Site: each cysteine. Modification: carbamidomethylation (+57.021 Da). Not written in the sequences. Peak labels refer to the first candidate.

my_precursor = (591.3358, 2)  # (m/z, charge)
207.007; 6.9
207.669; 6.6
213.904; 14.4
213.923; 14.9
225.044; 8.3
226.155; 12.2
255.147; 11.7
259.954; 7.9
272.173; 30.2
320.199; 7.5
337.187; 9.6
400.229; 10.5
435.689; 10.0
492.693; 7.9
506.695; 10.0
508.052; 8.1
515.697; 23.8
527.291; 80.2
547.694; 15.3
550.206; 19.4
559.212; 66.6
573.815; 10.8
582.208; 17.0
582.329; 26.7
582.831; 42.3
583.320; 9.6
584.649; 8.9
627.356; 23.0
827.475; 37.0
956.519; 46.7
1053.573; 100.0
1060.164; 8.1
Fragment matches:
y2 +PR: 272.173
y3 +Q: 400.229
y5 +NL: 627.356
y6 +K[Lactyl]: 827.475
y7 +E: 956.519
y8 +P: 1053.573
y8(2+): 527.291
b2 +KP: 226.155
y2-17: 255.147
b3-18: 337.187
precursor-18(2+): 582.329
precursor-17(2+): 582.831
Candidates, best first:
1. KPEK[Lactyl]NLQPR - strong
Formula: C51H88N16O16
Intensity explained: 60%
Backbone bonds with an ion: 6 of 8
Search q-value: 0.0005
Protein: PHD finger protein 3 (PHF3, Q92576)
Residues: 665-673
Stretches of unproven order: N5-L6, P8-R9

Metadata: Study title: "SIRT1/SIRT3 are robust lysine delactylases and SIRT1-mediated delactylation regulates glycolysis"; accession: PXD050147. The specimen is from Homo sapiens. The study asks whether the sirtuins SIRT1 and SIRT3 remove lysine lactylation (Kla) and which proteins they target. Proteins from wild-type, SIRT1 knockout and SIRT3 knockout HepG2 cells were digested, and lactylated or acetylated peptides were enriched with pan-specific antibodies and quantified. Experimental condition: strain: HepG2; material: cells; health: hepatoblastoma; genotype: wild type; extract: lysine lactylation peptide enrichment (pan anti-Kla). The peptides result from digestion with trypsin. Acquired on Q Exactive HF with HCD.